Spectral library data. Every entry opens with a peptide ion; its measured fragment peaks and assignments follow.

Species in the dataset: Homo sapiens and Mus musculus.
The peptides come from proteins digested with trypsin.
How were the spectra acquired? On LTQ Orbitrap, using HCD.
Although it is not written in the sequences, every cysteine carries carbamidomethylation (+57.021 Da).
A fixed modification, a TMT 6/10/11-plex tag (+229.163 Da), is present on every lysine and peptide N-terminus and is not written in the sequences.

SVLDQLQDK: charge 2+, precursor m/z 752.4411
173.149 7
175.118 5
176.159 4
178.351 13
186.152 5
188.159 6
230.170 100 = intact tag
279.133 9
289.206 11 = a(1)
315.259 10
317.202 37 = b(1)
343.254 21
357.176 4 = internal LDQ
376.186 5
376.275 51 = y(1)
388.275 17 = a(2)
416.270 28 = b(2)
474.294 15
491.302 13 = y(2)
529.354 14 = b(3)
576.309 4
602.333 4 = y(3)-NH3
619.360 16 = y(3)
644.380 61 = b(4)
661.407 6
732.443 10 = y(4)
744.443 7 = a(5)
772.438 28 = b(5)
843.475 7 = y(5)-NH3
857.526 4 = a(6)
860.501 13 = y(5)
885.521 11 = b(6)
975.527 10 = y(6)
1013.579 7 = b(7)
1088.611 8 = y(7)
1128.606 11 = b(8)
1345.748 4
1346.747 10
1348.755 8
1349.755 8
Assignment confidence: almost certain, 99%

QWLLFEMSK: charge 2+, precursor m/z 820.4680
110.071 8
120.080 14 = Imm-F
159.091 6 = Imm-W
173.149 5
175.118 8
176.159 7
178.347 26
178.353 6
183.149 7
185.092 7
188.159 8
213.086 10
230.170 100 = intact tag
230.176 6
247.196 8
248.180 10
272.175 6 = internal WL-CO
300.170 6 = internal WL
330.233 30 = a(1)
342.129 9
358.228 66 = b(1)
376.275 30 = y(1)
463.307 22 = y(2)
516.313 18 = a(2)
544.308 53 = b(2)
549.322 6
594.347 23 = y(3)
629.397 11 = a(3)
657.391 52 = b(3)
723.390 16 = y(4)
770.475 31 = b(4)
809.437 7
870.458 25 = y(5)
917.544 14 = b(5)
983.542 21 = y(6)
1046.586 15 = b(6)
1096.625 12 = y(7)
1282.703 10 = y(8)
1481.800 7
1482.800 10
Assignment confidence: almost certain, 99%

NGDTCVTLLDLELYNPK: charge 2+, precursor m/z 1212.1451
136.075 5 = Imm-Y
173.149 5
175.118 5
178.349 19
188.159 6
215.138 5 = internal TL
227.102 4
230.169 75 = intact tag
230.176 7
243.133 4 = internal LE
316.218 5 = a(1)
342.202 6 = internal LLD
344.213 14 = b(1)
358.160 6 = internal DLE
376.275 25 = y(1)
401.234 5 = b(2)
473.328 100 = y(2)
480.226 7
516.261 47 = b(3)
536.767 4
587.371 13 = y(3)
617.308 12 = b(4)
686.330 6
749.343 19 = a(5)
750.433 8 = y(4)
777.339 35 = b(5)
848.411 17 = a(6)
863.517 6 = y(5)
876.407 25 = b(6)
933.429 6
949.459 4 = a(7)
959.444 18 = b(7)-H2O
977.454 28 = b(7)
1062.545 5 = a(8)
1072.528 8 = b(8)-H2O
1090.539 17 = b(8)
1203.626 9 = b(9)
1318.648 22 = b(10)
1319.650 22 = b(10) iso1
1561.777 8
Assignment confidence: almost certain, 99%

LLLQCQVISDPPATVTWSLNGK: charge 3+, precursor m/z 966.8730
133.043 14 = Imm-C(cam)
159.091 18 = Imm-W
169.097 15 = internal PA
178.347 77
195.112 15 = internal PP
230.169 65 = intact tag
252.133 28 = internal PAT-H2O
266.149 27 = internal PPA
270.144 17 = internal PAT
289.096 27 = internal QC
343.254 43 = b(1)
349.186 41
367.197 22 = internal PPAT
376.276 27 = y(1)
433.297 47 = y(2)
456.338 79 = b(2)
547.340 57 = y(3)
549.302 15
569.422 100 = b(3)
660.424 37 = y(4)
697.480 92 = b(4)
747.455 65 = y(5)
750.925 15
766.501 15
830.479 13
857.511 31 = b(5)
874.537 14
933.534 37 = y(6)
957.575 15 = a(6)
958.576 16 = a(6) iso1
985.569 65 = b(6)
986.572 67 = b(6) iso1
1034.582 36 = y(7)
1035.585 39 = y(7) iso1
1084.638 46 = b(7)
1085.640 51 = b(7) iso1
1197.719 21 = b(8)
1399.778 27 = b(10)
1400.780 47
1500.842 15
Assignment confidence: almost certain, 99%